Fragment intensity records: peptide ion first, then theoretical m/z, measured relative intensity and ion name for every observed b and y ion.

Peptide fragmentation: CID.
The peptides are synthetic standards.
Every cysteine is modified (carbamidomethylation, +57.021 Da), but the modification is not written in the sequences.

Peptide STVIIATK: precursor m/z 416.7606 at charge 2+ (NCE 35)
```text
(147.113,1) y1
(189.087,28) b2
(248.160,3) y2
(273.186,1) y5^2
(288.155,8) b3
(319.198,7) y3
(322.721,7) y6^2
(373.245,4) y7^2
(401.239,9) b4
(432.282,14) y4
(514.324,5) b5
(545.366,45) y5
(585.361,3) b6
(644.434,100) y6
(686.408,2) b7
(745.482,1) y7
```

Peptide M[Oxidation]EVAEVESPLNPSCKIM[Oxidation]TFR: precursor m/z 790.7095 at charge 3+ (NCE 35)
```text
(277.085,5) b2
(322.187,1) y2
(376.154,14) b3
(406.228,1) y6^2
(423.235,1) y3
(447.191,3) b4
(486.244,1) y7^2
(529.760,1) y8^2
(570.270,1) y4
(576.233,6) b5
(578.286,6) y9^2
(635.308,2) y10^2
(675.302,6) b6
(683.354,1) y5
(691.850,1) y11^2
(740.376,14) y12^2
(783.892,9) y13^2
(804.344,1) b7
(811.449,1) y6
(844.387,1) b15^2
(848.413,26) y14^2
(891.376,2) b8
(897.948,32) y15^2
(962.469,35) y16^2
(971.480,1) y7
(974.447,1) b17^2
(997.987,100) y17^2
(1024.970,1) b18^2
(1047.522,45) y18^2
(1058.512,1) y8
(1098.505,1) b19^2
(1101.513,1) b10
(1112.043,3) y19^2
(1155.565,3) y9
(1215.556,2) b11
(1269.608,1) y10
(1312.609,1) b12
```

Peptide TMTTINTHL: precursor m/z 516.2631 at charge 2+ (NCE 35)
```text
(233.095,25) b2
(269.161,2) y2
(299.171,1) y5^2
(334.143,7) b3
(349.695,1) y6^2
(370.208,3) y3
(400.219,6) y7^2
(435.191,2) b4
(450.716,11) b8^2
(465.739,5) y8^2
(484.251,19) y4
(548.275,4) b5
(597.336,11) y5
(662.318,1) b6
(698.383,20) y6
(763.365,2) b7
(799.431,100) y7
(900.424,1) b8
(930.471,1) y8
```

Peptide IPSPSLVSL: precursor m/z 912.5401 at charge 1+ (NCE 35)
```text
(298.176,9) b3
(395.229,4) b4
(431.286,2) y4
(482.261,21) b5
(518.318,1) y5
(595.345,21) b6
(615.371,54) y6
(694.413,100) b7
(702.403,11) y7
(781.445,28) b8
(799.456,36) y8
```

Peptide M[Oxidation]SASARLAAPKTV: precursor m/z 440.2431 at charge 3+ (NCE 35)
```text
(174.118,1) y3^2
(219.134,28) y2
(222.644,6) y4^2
(235.075,24) b2
(258.163,6) y5^2
(293.682,1) y6^2
(306.112,13) b3
(310.645,4) b6^2
(347.229,5) y3
(350.224,2) y7^2
(367.187,11) b7^2
(393.144,2) b4
(402.705,13) b8^2
(438.224,1) b9^2
(444.282,22) y4
(463.793,18) y9^2
(464.181,7) b5
(486.750,5) b10^2
(507.309,100) y10^2
(515.319,28) y5
(542.827,96) y11^2
(550.798,17) b11^2
(586.343,48) y12^2
(586.356,48) y6
(601.322,6) b12^2
(620.282,1) b6
(699.440,3) y7
(733.366,1) b7
(804.403,7) b8
(875.440,16) b9
(926.578,1) y9
(972.493,1) b10
```

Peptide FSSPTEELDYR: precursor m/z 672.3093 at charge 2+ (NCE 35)
```text
(235.108,6) b2
(322.140,3) b3
(338.182,72) y2
(348.172,1) y5^2
(419.193,1) b4
(453.209,14) y3
(463.217,3) y7^2
(511.743,65) y8^2
(520.240,1) b5
(555.259,100) y9^2
(566.293,15) y4
(598.775,2) y10^2
(649.283,6) b6
(695.336,20) y5
(778.325,4) b7
(824.378,10) y6
(891.409,4) b8
(925.426,8) y7
(1006.436,32) b9
(1022.479,71) y8
(1109.511,37) y9
(1169.500,2) b10
(1196.543,5) y10
```

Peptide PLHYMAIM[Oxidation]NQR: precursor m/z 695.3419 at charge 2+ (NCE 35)
```text
(211.144,1) b2
(303.178,1) y2
(339.174,1) y5^2
(348.203,4) b3
(357.176,2) b6^2
(417.220,5) y3
(440.212,1) y7^2
(487.235,2) b8^2
(511.266,6) b4
(564.256,7) y4
(590.273,24) y9^2
(608.286,3) b10^2
(642.307,12) b5
(646.816,6) y10^2
(677.340,100) y5
(713.344,5) b6
(748.377,8) y6
(826.428,3) b7
(879.418,7) y7
(973.463,2) b8
(1042.481,10) y8
(1087.506,1) b9
(1179.540,2) y9
(1215.565,7) b10
(1292.624,1) y10
```